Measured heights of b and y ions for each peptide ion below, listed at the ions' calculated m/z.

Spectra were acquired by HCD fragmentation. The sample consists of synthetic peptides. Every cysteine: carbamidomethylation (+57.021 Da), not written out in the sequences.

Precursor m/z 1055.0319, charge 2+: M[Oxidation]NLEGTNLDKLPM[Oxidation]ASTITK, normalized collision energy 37
{147.113, 25} "y1"
{248.160, 45} "y2"
{262.086, 100} "b2"
{361.245, 17} "y3"
{375.170, 94} "b3"
{462.292, 11} "y4"
{504.212, 25} "b4"
{549.324, 26} "y5"
{620.361, 12} "y6"
{864.450, 52} "y8"
{977.534, 11} "y9"
{1220.656, 9} "y11"

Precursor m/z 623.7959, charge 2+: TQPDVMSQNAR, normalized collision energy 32
{175.119, 6} "y1"
{230.114, 26} "b2"
{360.199, 1} "y3"
{488.258, 2} "y4"
{509.243, 27} "y9++"
{541.262, 1} "b5"
{575.290, 14} "y5"
{706.330, 21} "y6"
{805.398, 22} "y7"
{920.425, 11} "y8"
{1017.478, 100} "y9"

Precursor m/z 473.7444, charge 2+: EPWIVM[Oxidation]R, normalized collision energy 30
{175.119, 12} "y1"
{227.103, 2} "b2"
{267.657, 1} "y4++"
{322.154, 28} "y2"
{360.697, 6} "y5++"
{409.223, 14} "y6++"
{413.182, 1} "b3"
{421.223, 100} "y3"
{534.307, 55} "y4"
{720.386, 46} "y5"

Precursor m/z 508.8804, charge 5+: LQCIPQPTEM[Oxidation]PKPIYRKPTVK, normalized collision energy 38
{147.113, 49} "y1"
{242.150, 83} "b2"
{246.181, 8} "y2"
{402.181, 100} "b3"
{444.282, 8} "y4"
{515.265, 44} "b4"
{551.343, 42} "y9++"
{568.655, 6} "y14+++"
{601.006, 22} "y15+++"
{612.317, 11} "b5"
{663.916, 29} "y11++"
{737.434, 13} "y12++"
{852.479, 12} "y14++"
{891.541, 5} "y7"
{1004.625, 4} "y8"
{1101.678, 52} "y9"
{1326.826, 8} "y11"

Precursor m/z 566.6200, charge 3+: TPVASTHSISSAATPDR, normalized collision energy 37
{175.119, 78} "y1"
{199.108, 39} "b2"
{298.176, 10} "b3"
{347.680, 11} "b7++"
{387.199, 38} "y3"
{391.196, 20} "b8++"
{488.246, 23} "y4"
{559.283, 39} "y5"
{571.283, 15} "y11++"
{630.321, 30} "y6"
{656.331, 9} "b14++"
{665.323, 11} "y13++"
{700.842, 14} "y14++"
{717.353, 42} "y7"
{750.376, 14} "y15++"
{804.385, 100} "y8"
{917.469, 29} "y9"
{1004.501, 51} "y10"
{1141.560, 9} "y11"

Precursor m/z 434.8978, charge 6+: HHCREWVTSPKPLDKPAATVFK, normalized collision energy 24
{138.066, 5} "b2++"
{147.113, 38} "y1"
{147.594, 4} "y2++"
{197.128, 7} "y3++"
{218.082, 17} "b3++"
{247.652, 7} "y4++"
{275.125, 11} "b2"
{294.181, 100} "y2"
{302.798, 21} "b6+++"
{360.653, 22} "b5++"
{367.216, 30} "y7++"
{369.503, 20} "b8+++"
{393.250, 26} "y3"
{396.233, 18} "y11+++"
{431.263, 5} "y8++"
{453.693, 97} "b6++"
{471.282, 27} "y13+++"
{494.297, 24} "y4"
{500.292, 36} "y14+++"
{503.227, 45} "b7++"
{533.975, 44} "y15+++"
{543.609, 6} "b13+++"
{581.951, 20} "b14+++"
{593.845, 54} "y11++"
{597.267, 25} "b9++"
{624.649, 7} "b15+++"
{636.372, 7} "y6"
{704.358, 7} "b18+++"
{706.419, 13} "y13++"
{709.841, 12} "b11++"
{733.424, 26} "y7"

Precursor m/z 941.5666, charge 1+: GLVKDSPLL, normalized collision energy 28
{171.113, 5} "b2"
{270.181, 11} "b3"
{342.239, 8} "y3"
{398.276, 5} "b4"
{429.271, 8} "y4"
{513.303, 45} "b5"
{600.335, 100} "b6"
{672.393, 36} "y6"
{697.388, 7} "b7"
{771.461, 15} "y7"
{810.472, 30} "b8"

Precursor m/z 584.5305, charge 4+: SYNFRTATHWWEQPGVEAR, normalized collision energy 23
{175.119, 3} "y1"
{237.637, 2} "y4++"
{246.156, 9} "y2"
{251.103, 8} "b2"
{314.674, 93} "y6++"
{375.199, 30} "y3"
{378.704, 2} "y7++"
{474.267, 22} "y4"
{527.241, 11} "b12+++"
{531.289, 28} "y5"
{539.757, 3} "b9++"
{569.927, 21} "b13+++"
{621.285, 2} "b15+++"
{628.341, 90} "y6"
{632.797, 8} "b10++"
{657.659, 2} "y16+++"
{695.673, 11} "y17+++"
{725.836, 17} "b11++"
{756.400, 3} "y7"
{790.357, 80} "b12++"
{840.400, 9} "b7"
{854.387, 100} "b13++"
{931.424, 17} "b15++"

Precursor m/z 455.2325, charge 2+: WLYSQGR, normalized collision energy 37
{175.119, 13} "y1"
{232.140, 7} "y2"
{300.171, 5} "b2"
{360.199, 7} "y3"
{447.231, 41} "y4"
{550.266, 1} "b4"
{610.294, 100} "y5"
{723.378, 45} "y6"

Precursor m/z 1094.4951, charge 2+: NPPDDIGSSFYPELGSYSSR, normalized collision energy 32
{175.119, 6} "y1"
{212.103, 9} "b2"
{262.151, 3} "y2"
{309.156, 6} "b3"
{349.183, 8} "y3"
{424.183, 3} "b4"
{512.246, 6} "y4"
{539.210, 5} "b5"
{599.278, 6} "y5"
{652.294, 9} "b6"
{656.300, 23} "y6"
{769.384, 21} "y7"
{898.427, 8} "y8"
{995.479, 100} "y9"
{1030.448, 3} "b10"
{1037.474, 45} "y19++"
{1158.543, 31} "y10"
{1193.511, 4} "b11"
{1305.611, 19} "y11"
{1392.643, 19} "y12"
{1479.675, 13} "y13"
{1536.697, 45} "y14"
{1649.781, 12} "y15"
{1764.807, 5} "y16"
{1976.887, 11} "y18"

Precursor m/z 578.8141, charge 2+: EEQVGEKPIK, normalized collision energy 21
{147.113, 26} "y1"
{259.092, 16} "b2"
{357.250, 28} "y3"
{387.151, 41} "b3"
{449.771, 76} "y8++"
{485.345, 36} "y4"
{486.219, 27} "b4"
{514.293, 26} "y9++"
{614.387, 5} "y5"
{671.409, 100} "y6"
{672.284, 29} "b6"
{770.477, 48} "y7"
{800.378, 8} "b7"
{898.536, 25} "y8"
{1010.515, 23} "b9"

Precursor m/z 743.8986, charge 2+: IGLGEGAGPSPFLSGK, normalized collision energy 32
{147.113, 6} "y1"
{171.113, 31} "b2"
{204.134, 17} "y2"
{284.197, 8} "b3"
{291.166, 49} "y3"
{341.218, 6} "b4"
{404.250, 23} "y4"
{416.732, 5} "y8++"
{445.243, 9} "y9++"
{470.261, 6} "b5"
{480.761, 1} "y10++"
{509.272, 8} "y11++"
{527.282, 2} "b6"
{551.319, 4} "y5"
{573.793, 1} "y12++"
{598.320, 4} "b7"
{602.304, 3} "y13++"
{648.372, 66} "y6"
{655.341, 2} "b8"
{658.846, 4} "y14++"
{687.357, 4} "y15++"
{735.404, 13} "y7"
{832.456, 52} "y8"
{839.426, 3} "b10"
{889.478, 100} "y9"
{960.515, 28} "y10"
{1017.536, 76} "y11"
{1083.547, 3} "b12"
{1146.579, 15} "y12"
{1196.631, 2} "b13"
{1203.600, 44} "y13"
{1283.663, 1} "b14"
{1316.684, 3} "y14"
{1373.706, 6} "y15"

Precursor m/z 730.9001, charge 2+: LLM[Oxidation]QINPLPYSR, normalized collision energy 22
{175.119, 6} "y1"
{227.175, 6} "b2"
{262.151, 6} "y2"
{374.211, 16} "b3"
{425.214, 4} "y3"
{502.269, 26} "b4"
{522.267, 95} "y4"
{615.353, 49} "b5"
{617.816, 60} "y10++"
{635.351, 4} "y5"
{674.358, 9} "y11++"
{729.396, 36} "b6"
{732.404, 83} "y6"
{826.449, 5} "b7"
{846.447, 100} "y7"
{939.533, 41} "b8"
{959.531, 21} "y8"
{1036.586, 2} "b9"
{1087.589, 23} "y9"
{1199.649, 3} "b10"
{1234.625, 7} "y10"
{1286.681, 1} "b11"

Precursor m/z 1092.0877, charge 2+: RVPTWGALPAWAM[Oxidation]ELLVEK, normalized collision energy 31
{147.113, 18} "y1"
{256.177, 16} "b2"
{276.155, 31} "y2"
{375.224, 36} "y3"
{454.277, 3} "b4"
{488.308, 31} "y4"
{601.392, 17} "y5"
{618.338, 13} "b11++"
{640.357, 9} "b5"
{653.856, 23} "b12++"
{697.378, 2} "b6"
{727.374, 23} "b13++"
{730.435, 4} "y6"
{768.415, 19} "b7"
{791.895, 63} "b14++"
{848.437, 45} "b15++"
{877.470, 3} "y7"
{881.499, 100} "b8"
{904.979, 19} "b16++"
{948.507, 8} "y8"
{954.514, 9} "b17++"
{978.552, 2} "b9"
{1019.035, 5} "b18++"
{1049.589, 25} "b10"
{1134.586, 4} "y9"
{1235.668, 27} "b11"
{1302.676, 11} "y11"
{1306.705, 22} "b12"
{1453.741, 3} "b13"